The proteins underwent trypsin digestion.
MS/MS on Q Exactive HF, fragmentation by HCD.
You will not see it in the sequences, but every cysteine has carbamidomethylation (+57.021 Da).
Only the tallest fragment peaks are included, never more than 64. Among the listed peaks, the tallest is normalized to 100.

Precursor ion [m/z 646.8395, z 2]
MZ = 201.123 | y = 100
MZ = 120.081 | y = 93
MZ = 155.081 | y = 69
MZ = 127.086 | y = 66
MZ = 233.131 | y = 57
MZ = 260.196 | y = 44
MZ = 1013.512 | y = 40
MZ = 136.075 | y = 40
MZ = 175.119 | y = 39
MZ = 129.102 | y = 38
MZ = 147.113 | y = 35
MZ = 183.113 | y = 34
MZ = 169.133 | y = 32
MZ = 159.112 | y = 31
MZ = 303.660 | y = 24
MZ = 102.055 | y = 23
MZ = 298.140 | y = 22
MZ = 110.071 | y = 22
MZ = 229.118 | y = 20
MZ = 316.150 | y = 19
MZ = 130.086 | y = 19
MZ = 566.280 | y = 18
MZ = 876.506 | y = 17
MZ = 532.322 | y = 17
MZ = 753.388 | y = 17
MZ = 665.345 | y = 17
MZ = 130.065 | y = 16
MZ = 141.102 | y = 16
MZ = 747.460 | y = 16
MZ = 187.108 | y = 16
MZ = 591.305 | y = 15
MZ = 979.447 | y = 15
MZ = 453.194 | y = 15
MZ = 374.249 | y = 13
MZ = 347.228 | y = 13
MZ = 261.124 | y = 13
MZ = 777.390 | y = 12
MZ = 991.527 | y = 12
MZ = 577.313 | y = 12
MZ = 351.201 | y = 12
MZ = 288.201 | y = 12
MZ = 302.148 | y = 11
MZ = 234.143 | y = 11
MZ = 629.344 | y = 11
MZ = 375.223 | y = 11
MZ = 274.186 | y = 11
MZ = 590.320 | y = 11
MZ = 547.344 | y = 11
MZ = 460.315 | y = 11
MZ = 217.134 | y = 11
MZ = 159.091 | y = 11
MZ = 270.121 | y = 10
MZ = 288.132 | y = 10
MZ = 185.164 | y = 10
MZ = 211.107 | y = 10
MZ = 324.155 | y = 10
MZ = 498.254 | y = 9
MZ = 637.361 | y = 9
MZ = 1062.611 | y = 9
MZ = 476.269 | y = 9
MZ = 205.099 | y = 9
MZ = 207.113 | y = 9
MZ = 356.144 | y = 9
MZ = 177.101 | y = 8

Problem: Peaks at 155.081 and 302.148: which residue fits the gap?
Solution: For a gap of 147.067, the match is phenylalanine (F), with residue mass 147.068.

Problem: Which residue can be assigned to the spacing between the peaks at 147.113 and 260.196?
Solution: Observed 113.083, residue mass 113.084, matched to leucine or isoleucine (L/I).

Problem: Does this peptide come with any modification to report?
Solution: Yes. Reportable: deamidation on N10.

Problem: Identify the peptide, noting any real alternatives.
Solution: GPFTDVVTTN(deam)LK
Assignment confidence: very strong, 99%

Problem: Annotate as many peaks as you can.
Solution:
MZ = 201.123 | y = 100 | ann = none
MZ = 120.081 | y = 93 | ann = Imm-F
MZ = 155.081 | y = 69 | ann = b2
MZ = 127.086 | y = 66 | ann = a2
MZ = 233.131 | y = 57 | ann = none
MZ = 260.196 | y = 44 | ann = y2
MZ = 1013.512 | y = 40 | ann = none
MZ = 136.075 | y = 40 | ann = none
MZ = 175.119 | y = 39 | ann = none
MZ = 129.102 | y = 38 | ann = y1-H2O
MZ = 147.113 | y = 35 | ann = y1
MZ = 183.113 | y = 34 | ann = none
MZ = 169.133 | y = 32 | ann = none
MZ = 159.112 | y = 31 | ann = none
MZ = 303.660 | y = 24 | ann = none
MZ = 102.055 | y = 23 | ann = none
MZ = 298.140 | y = 22 | ann = TDV-H2O internal
MZ = 110.071 | y = 22 | ann = none
MZ = 229.118 | y = 20 | ann = none
MZ = 316.150 | y = 19 | ann = TDV internal
MZ = 130.086 | y = 19 | ann = y1-NH3
MZ = 566.280 | y = 18 | ann = none
MZ = 876.506 | y = 17 | ann = none
MZ = 532.322 | y = 17 | ann = none
MZ = 753.388 | y = 17 | ann = none
MZ = 665.345 | y = 17 | ann = none
MZ = 130.065 | y = 16 | ann = none
MZ = 141.102 | y = 16 | ann = none
MZ = 747.460 | y = 16 | ann = none
MZ = 187.108 | y = 16 | ann = none
MZ = 591.305 | y = 15 | ann = none
MZ = 979.447 | y = 15 | ann = none
MZ = 453.194 | y = 15 | ann = none
MZ = 374.249 | y = 13 | ann = none
MZ = 347.228 | y = 13 | ann = none
MZ = 261.124 | y = 13 | ann = none
MZ = 777.390 | y = 12 | ann = none
MZ = 991.527 | y = 12 | ann = y9
MZ = 577.313 | y = 12 | ann = y5
MZ = 351.201 | y = 12 | ann = none
MZ = 288.201 | y = 12 | ann = none
MZ = 302.148 | y = 11 | ann = b3
MZ = 234.143 | y = 11 | ann = none
MZ = 629.344 | y = 11 | ann = none
MZ = 375.223 | y = 11 | ann = y3
MZ = 274.186 | y = 11 | ann = none
MZ = 590.320 | y = 11 | ann = none
MZ = 547.344 | y = 11 | ann = none
MZ = 460.315 | y = 11 | ann = none
MZ = 217.134 | y = 11 | ann = none
MZ = 159.091 | y = 11 | ann = none
MZ = 270.121 | y = 10 | ann = none
MZ = 288.132 | y = 10 | ann = none
MZ = 185.164 | y = 10 | ann = none
MZ = 211.107 | y = 10 | ann = none
MZ = 324.155 | y = 10 | ann = none
MZ = 498.254 | y = 9 | ann = none
MZ = 637.361 | y = 9 | ann = none
MZ = 1062.611 | y = 9 | ann = none
MZ = 476.269 | y = 9 | ann = y4
MZ = 205.099 | y = 9 | ann = none
MZ = 207.113 | y = 9 | ann = none
MZ = 356.144 | y = 9 | ann = none
MZ = 177.101 | y = 8 | ann = none

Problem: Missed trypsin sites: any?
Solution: No, none.

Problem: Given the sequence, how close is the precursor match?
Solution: Calc. m/z 646.8403, error -1.2 ppm.

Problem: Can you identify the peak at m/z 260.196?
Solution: m/z 260.196 is labelled y2, which refers to the last 2 residues (LK), charge 1+.